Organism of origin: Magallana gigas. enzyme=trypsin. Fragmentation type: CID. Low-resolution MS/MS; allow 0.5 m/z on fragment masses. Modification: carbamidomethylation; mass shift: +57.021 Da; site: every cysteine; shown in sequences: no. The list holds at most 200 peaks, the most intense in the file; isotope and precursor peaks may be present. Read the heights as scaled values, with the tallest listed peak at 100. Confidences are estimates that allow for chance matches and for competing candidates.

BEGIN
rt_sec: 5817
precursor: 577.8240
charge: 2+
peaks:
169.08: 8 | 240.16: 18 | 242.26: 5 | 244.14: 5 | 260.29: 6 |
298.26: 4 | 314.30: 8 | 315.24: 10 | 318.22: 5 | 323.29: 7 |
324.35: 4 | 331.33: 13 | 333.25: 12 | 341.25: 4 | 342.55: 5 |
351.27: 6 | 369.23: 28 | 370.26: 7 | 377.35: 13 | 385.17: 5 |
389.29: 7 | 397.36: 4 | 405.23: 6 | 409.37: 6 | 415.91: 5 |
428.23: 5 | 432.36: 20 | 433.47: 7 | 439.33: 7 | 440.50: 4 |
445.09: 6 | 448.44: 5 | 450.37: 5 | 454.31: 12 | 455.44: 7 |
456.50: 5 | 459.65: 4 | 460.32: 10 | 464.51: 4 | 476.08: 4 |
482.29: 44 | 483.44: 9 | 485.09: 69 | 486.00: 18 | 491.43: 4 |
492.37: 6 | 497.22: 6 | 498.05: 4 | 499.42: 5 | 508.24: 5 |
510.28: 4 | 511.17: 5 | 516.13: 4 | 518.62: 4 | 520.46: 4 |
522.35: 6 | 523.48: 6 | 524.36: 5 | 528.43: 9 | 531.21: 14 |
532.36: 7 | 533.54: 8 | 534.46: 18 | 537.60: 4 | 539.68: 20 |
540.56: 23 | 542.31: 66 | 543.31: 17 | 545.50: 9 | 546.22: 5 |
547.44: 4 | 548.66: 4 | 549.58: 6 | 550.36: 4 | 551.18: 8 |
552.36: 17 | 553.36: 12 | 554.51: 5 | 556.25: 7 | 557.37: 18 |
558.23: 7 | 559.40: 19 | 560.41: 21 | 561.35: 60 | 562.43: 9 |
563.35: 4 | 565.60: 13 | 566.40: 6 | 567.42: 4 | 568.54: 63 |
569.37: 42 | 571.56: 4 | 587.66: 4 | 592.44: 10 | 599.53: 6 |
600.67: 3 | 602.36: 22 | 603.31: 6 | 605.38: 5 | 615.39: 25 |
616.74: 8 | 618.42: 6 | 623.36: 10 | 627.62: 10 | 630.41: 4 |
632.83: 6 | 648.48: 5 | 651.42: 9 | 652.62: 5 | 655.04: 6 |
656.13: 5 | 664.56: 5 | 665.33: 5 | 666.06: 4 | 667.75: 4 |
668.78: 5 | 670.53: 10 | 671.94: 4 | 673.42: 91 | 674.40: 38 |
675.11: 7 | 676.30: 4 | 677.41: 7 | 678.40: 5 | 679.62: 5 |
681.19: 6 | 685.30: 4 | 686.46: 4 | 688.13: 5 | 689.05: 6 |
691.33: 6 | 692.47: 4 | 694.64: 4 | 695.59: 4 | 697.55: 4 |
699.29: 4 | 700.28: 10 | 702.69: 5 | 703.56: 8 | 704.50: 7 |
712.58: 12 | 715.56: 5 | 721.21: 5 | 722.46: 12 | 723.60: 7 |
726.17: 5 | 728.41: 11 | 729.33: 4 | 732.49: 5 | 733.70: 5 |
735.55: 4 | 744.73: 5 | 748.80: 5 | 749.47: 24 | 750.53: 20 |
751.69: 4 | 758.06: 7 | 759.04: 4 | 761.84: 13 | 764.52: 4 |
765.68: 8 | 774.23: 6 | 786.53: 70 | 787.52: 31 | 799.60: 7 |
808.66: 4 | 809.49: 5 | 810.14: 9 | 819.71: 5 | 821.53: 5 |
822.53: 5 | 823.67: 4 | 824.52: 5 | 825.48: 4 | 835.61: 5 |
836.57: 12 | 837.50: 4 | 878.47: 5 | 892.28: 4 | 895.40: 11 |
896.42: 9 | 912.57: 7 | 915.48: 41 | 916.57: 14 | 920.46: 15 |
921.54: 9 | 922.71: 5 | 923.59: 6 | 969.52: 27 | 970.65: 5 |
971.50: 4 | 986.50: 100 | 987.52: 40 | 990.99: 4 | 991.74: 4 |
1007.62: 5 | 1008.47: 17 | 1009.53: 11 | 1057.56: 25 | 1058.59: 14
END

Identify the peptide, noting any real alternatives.
PAAELVNEAIK - 99%

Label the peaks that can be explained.
260.29 y2, 331.33 y3, 460.32 y4, 673.42 y6, 786.53 y7, 915.48 y8, 986.50 y9, 1057.56 y10, 169.08 b2, 240.16 b3, 369.23 b4, 482.29 b5, 824.52 b8, 895.40 b9, 1008.47 b10, 557.37 y5-NH3, 969.52 y9-NH3, 677.41 b7-H2O, 878.47 b9-NH3, 341.25 a4, 454.31 a5, 568.54 precursor-H2O^2, 370.26 b4 M+1, 483.44 b5 M+1, 558.23 y5-NH3 M+1, 674.40 y6 M+1, 787.52 y7 M+1, 916.57 y8 M+1, 970.65 y9-NH3 M+1, 987.52 y9 M+1, 1009.53 b10 M+1, 1058.59 y10 M+1

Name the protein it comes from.
Enoyl-CoA hydratase, mitochondrial (A0A8W8ICD2), residues 220 to 230.

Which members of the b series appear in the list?
b2, b3, b4, b5, b8, b9 and b10.